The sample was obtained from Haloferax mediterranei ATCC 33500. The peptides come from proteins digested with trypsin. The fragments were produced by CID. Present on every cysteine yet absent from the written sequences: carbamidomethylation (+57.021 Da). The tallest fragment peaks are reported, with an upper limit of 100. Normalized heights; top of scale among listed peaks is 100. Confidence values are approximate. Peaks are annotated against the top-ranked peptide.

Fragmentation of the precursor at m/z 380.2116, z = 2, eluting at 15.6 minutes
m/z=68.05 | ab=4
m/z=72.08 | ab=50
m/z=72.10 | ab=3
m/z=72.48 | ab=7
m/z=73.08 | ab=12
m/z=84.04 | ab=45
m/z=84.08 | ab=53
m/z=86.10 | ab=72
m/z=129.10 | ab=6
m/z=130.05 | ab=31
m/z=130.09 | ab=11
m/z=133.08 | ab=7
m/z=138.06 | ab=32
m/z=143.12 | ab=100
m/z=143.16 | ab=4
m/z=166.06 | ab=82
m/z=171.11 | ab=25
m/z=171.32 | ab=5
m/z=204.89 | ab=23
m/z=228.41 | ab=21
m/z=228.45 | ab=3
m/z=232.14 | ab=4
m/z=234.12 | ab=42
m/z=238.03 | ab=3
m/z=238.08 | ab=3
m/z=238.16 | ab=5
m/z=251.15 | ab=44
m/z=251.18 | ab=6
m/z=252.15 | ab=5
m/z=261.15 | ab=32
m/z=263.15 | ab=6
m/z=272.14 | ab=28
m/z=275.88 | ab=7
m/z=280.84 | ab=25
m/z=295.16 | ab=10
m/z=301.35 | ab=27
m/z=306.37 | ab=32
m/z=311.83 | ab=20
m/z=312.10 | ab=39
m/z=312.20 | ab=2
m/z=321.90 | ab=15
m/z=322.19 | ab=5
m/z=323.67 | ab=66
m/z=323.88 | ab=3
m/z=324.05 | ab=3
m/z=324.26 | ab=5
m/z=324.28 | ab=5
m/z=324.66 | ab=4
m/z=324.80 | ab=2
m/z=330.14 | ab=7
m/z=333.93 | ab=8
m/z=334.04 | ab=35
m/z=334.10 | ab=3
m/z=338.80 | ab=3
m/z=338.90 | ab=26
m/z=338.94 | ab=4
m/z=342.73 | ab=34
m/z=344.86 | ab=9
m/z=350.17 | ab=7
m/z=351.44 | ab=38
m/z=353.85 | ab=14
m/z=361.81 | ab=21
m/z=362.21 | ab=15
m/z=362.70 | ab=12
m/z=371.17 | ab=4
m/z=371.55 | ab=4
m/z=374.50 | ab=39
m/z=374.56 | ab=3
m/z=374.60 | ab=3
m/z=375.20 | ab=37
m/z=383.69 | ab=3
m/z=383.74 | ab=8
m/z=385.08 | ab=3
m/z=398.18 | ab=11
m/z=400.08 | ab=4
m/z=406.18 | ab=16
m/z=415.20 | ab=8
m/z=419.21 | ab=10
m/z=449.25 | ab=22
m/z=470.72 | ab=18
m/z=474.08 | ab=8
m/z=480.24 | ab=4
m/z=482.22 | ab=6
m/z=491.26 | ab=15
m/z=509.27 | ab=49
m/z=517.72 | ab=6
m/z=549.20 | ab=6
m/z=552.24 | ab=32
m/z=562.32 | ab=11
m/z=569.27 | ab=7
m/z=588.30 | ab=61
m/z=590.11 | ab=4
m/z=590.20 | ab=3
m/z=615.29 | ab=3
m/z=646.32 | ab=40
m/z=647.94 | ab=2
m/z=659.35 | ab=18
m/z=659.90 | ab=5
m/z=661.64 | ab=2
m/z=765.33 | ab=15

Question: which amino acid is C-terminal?
K, lysine.

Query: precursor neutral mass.
758.409 Da, i.e. (m/z − 1.00728) × 2.

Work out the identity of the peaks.
84.08: immonium K-NH3 | 86.10: immonium L/I | 130.09: y1-NH3 | 251.15: b2 | 261.15: y3 | 323.67: y6^2+ | 362.21: y4 | 491.26: y5-H2O | 509.27: y5 | 646.32: y6

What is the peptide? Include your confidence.
#1 IHFTGGK	good

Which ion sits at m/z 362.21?
Peak at m/z 362.21, assigned y4: the last 4 residues (TGGK), charge 1+.